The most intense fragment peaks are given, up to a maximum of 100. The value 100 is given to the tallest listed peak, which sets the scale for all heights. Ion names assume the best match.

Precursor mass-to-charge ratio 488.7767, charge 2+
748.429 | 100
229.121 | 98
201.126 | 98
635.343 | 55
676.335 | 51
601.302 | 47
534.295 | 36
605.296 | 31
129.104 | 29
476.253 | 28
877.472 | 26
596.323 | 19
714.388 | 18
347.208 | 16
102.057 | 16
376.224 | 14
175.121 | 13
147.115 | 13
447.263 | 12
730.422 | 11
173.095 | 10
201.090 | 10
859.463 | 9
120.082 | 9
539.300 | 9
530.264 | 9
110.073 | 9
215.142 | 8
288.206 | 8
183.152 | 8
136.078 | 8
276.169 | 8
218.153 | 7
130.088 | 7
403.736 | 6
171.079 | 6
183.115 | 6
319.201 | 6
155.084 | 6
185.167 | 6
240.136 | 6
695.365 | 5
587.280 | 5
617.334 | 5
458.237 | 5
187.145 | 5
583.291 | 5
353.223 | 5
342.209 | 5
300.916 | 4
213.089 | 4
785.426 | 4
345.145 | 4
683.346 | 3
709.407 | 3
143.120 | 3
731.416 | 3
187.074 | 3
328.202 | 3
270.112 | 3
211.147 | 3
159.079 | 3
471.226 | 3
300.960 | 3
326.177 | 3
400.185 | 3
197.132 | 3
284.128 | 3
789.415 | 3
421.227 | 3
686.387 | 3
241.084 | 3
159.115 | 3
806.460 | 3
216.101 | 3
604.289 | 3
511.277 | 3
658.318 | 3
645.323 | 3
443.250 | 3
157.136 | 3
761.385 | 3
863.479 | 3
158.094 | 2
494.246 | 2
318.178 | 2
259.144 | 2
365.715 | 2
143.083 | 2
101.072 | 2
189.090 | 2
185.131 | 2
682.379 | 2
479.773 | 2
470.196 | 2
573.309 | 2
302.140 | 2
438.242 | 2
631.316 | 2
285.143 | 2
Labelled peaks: {"102.057": "imm E", "129.104": "y1-H2O", "130.088": "y1-NH3", "147.115": "y1", "155.084": "int. TA-H2O", "159.079": "int. SA", "171.079": "int. TS-H2O", "173.095": "int. TA", "187.145": "int. LT-CO", "189.090": "int. TS", "197.132": "int. LT-H2O", "201.126": "a2", "215.142": "int. LT", "216.101": "int. SAG", "218.153": "y2", "229.121": "b2", "318.178": "y7++", "319.201": "y3", "342.209": "b3", "365.715": "y8-H2O++", "376.224": "y4", "447.263": "y5", "479.773": "precursor-H2O++", "534.295": "y6", "617.334": "y7-H2O", "635.343": "y7", "730.422": "y8-H2O", "748.429": "y8", "859.463": "y9-H2O", "877.472": "y9"}
Top hit: VELTSAGTAK [almost certain, 99%]
PTMs: none
Chemical formula: C41H73N11O16
Calculated monoisotopic mass: 975.5237 Da
Termini: one end was not made by the enzyme
Residues whose order the peaks leave open: none

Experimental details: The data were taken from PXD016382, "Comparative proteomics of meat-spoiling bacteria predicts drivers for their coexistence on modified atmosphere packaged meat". Sample conditions: material: bacterial cells; medium: meat simulation medium; time: exponential growth phase. Enzymatic digestion was performed using trypsin. Measured on Q Exactive HF-X (HCD).